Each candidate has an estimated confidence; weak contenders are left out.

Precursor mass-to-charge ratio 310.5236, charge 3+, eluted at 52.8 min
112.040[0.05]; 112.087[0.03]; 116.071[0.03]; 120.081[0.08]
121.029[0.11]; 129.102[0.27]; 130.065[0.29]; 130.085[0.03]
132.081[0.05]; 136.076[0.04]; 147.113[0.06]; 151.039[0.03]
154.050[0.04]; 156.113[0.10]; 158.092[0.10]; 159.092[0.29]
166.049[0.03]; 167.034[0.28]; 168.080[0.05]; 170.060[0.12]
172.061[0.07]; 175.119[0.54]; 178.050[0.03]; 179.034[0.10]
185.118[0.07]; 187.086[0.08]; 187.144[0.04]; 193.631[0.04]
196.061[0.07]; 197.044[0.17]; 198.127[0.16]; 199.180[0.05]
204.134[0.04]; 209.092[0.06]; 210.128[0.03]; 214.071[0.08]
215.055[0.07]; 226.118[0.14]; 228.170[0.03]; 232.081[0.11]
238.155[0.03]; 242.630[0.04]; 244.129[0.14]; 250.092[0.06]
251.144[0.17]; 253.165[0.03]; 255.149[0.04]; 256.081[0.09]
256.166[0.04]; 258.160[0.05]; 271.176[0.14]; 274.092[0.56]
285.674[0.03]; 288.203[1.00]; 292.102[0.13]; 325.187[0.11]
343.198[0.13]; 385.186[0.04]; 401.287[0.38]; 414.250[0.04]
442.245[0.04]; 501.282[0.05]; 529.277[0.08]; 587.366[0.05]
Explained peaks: 112.09 is immonium R-NH3, 158.09 is y1-NH3, 159.09 is immonium W, 175.12 is y1, 226.12 is b2-H2O, 228.17 is internal KV, 244.13 is b2, 271.18 is y2-NH3, 285.67 is y4-NH3++, 288.20 is y2, 325.19 is b3-H2O, 343.20 is b3, 401.29 is y3, 414.25 is internal KVW, 501.28 is a4, 529.28 is b4, 587.37 is y4
Possible sequences:
  DKVWLLR - secure
PTMs: none
Chemical formula: C44H72N12O10
Calculated mass: 928.5494 Da
Precursor error: -0.5 ppm
Explained intensity: 44%
Backbone bonds with an ion: 5 of 6
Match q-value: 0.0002
Source protein: Extracellular sulfatase Sulf-2 (SULF2, Q8IWU5)
Organism: Homo sapiens
Order not shown by the fragments: D1-K2

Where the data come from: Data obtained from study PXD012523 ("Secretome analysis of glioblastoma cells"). Sample: Homo sapiens. Conditions of this sample: strain: LN308 glioblastoma cell line; material: conditioned medium (secretome); medium: serum-free DMEM; extract: ethanol-precipitated proteins, tryptic digest. Protein digestion was performed with trypsin. Mass spectrometer: Q Exactive. Fragmentation method: HCD.